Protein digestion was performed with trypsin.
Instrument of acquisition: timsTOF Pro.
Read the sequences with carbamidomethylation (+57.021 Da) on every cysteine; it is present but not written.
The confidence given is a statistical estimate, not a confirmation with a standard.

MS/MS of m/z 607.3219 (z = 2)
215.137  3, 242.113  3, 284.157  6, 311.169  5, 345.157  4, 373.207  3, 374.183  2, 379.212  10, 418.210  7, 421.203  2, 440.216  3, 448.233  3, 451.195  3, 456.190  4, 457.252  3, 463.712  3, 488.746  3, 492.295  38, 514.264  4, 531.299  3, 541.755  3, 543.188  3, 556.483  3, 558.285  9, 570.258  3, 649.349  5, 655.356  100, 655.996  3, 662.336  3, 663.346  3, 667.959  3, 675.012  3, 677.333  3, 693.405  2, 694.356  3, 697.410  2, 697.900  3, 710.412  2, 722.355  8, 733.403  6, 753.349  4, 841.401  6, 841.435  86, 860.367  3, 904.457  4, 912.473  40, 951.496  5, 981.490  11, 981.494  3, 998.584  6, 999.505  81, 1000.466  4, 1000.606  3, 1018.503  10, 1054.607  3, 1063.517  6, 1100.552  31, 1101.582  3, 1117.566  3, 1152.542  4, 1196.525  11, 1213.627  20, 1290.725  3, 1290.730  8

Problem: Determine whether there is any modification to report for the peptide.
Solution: None.

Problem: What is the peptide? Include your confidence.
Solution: LTSAWYLFGR
Confidence: near certain, 99%
Other contenders: none in contention

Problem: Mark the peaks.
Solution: 379.212: y(3)+; 492.295: y(4)+; 655.356: y(5)+; 841.435: y(6)+; 912.473: y(7)+; 999.505: y(8)+; 1100.552: y(9)+; 215.137: b(2)+; 373.207: b(4)+; 722.355: b(6)+; 448.233: y(7)-NH3++; 981.494: y(8)-H2O+; 284.157: b(3)-H2O+; 694.356: a(6)+; 345.157: internal-SAW

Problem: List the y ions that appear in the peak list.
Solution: y3, y4, y5, y6, y7, y8 and y9.

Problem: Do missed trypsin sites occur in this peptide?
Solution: Zero missed sites.

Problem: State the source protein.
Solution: Ran guanine nucleotide release factor (XAT740_LOCUS23567, A0A814W200, Adineta ricciae), residues 100 to 109 (not unique: other genes encoding it, 7).